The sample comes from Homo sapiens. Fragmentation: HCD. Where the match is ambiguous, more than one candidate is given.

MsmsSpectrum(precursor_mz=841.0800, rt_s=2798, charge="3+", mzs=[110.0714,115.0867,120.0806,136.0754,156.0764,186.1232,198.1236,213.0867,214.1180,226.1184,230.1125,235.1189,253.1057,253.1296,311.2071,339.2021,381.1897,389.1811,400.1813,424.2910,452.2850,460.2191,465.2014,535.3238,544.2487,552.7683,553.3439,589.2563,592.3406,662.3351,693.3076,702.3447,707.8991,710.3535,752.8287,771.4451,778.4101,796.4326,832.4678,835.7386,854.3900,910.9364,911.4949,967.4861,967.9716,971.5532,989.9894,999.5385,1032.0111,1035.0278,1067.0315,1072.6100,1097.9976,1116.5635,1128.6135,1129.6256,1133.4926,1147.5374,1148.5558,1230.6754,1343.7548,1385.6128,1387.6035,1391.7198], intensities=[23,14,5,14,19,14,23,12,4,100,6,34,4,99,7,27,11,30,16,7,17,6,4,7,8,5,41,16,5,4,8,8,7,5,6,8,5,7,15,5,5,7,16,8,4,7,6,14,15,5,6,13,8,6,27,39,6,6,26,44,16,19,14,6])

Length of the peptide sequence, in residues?
Length: 23 residues.

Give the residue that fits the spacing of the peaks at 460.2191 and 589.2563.
Gap: 129.0372 | Match: glutamate (E) | Residue mass: 129.0426

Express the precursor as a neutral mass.
The value is 2520.218 Da, the product of (m/z − 1.00728) and 3.

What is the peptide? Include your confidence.
1. PQYAEILLAHPDAPM[+15.9949]SQVYGAPH (0.99)

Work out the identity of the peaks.
imm(H) 110.0714, imm(Y) 136.0754, y1 156.0764, a2 198.1236, internal-PD 213.0867, b2 226.1184, y2-H2O 235.1189, y2 253.1296, y4 381.1897, b3 389.1811, b4 460.2191, y5 544.2487, b5 589.2563, y13²⁺ 693.3076, b6 702.3447, y14-H2O²⁺ 752.8287, b8-NH3 911.4949, a9 971.5532, b9 999.5385, y20-CH4SO²⁺ 1035.0278, y20²⁺ 1067.0315, y21²⁺ 1148.5558, y13 1385.6128